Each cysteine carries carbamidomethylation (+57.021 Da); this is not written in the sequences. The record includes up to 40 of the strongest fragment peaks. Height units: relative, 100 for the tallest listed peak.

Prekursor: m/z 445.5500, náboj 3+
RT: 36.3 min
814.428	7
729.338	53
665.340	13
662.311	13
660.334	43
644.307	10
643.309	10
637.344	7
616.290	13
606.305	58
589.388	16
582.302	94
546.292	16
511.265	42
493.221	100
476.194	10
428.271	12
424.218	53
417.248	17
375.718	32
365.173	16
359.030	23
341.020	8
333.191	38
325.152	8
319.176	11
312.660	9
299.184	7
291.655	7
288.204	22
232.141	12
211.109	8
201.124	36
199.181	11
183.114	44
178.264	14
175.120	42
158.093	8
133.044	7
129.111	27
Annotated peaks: y1 at 175.12, y2 at 232.14, y3 at 333.19, y4 at 493.22, y5 at 606.31, b3 at 299.18, b5 at 511.27, b6 at 582.30, b6^2 at 291.66, b7 at 729.34, b7^2 at 365.17, y1-NH3 at 158.09, y4-NH3 at 476.19, b7-CH4SO at 665.34, prec-CH4SO^3 at 424.22, immonium C(cam) at 133.04
Interpretation: AARPDAM[Oxidation]ICTGR
How sure: 99%
Also possible: -
Mods: oxidation on M7 | Elemental formula: C52H91N19O18S2 | Error: +3.8 ppm | Intensity explained: 57% | Cleavages seen: 8 of 11 | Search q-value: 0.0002 | Species: Rhizobium etli | Precursor neutral mass: 1333.628 Da

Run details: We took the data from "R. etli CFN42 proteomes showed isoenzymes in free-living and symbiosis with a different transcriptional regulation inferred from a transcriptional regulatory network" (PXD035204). The sample under study is from Rhizobium etli CFN 42. Recorded for this sample: strain: CFN42; material: bacteroids from root nodules; setting: symbiosis with Phaseolus vulgaris; time: 18 days post-inoculation. The peptides come from proteins digested with trypsin. Instrument: LTQ; fragmentation: HCD.